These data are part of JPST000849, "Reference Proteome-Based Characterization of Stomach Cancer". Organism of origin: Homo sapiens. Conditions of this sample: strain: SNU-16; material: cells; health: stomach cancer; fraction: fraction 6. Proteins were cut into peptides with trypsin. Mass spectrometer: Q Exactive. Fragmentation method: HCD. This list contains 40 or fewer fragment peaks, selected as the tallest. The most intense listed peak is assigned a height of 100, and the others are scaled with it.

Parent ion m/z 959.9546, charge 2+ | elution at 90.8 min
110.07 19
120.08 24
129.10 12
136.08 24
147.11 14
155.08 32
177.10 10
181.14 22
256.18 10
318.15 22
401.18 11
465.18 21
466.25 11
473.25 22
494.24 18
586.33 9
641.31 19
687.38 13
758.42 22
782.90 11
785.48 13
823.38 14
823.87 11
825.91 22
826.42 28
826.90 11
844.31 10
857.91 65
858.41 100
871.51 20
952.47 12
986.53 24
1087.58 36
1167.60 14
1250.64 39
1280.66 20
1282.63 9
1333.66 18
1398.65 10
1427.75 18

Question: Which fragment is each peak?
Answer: 181.14 [y_1 +R[Label:13C(6)]], 473.25 [y_3 +YE], 586.33 [y_4 +I], 687.38 [y_5 +T], 758.42 [y_6 +A], 871.51 [y_7 +L], 986.53 [y_8 +D], 1087.58 [y_9 +T], 1250.64 [y_10 +Y], 857.91 [y_14²⁺], 825.91 [y_14-CH4SO²⁺], 177.10 [a_2], 318.15 [int PGY], 465.18 [int PGYM[Oxidation]], 120.08 [Imm-F], 136.08 [Imm-Y], 826.42 [y_14-CH4SO²⁺+i], 858.41 [y_14²⁺+i]

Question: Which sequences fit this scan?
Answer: GFPGYM[Oxidation]YTDLATIYER[Label:13C(6)]
Chance of being right: 0.98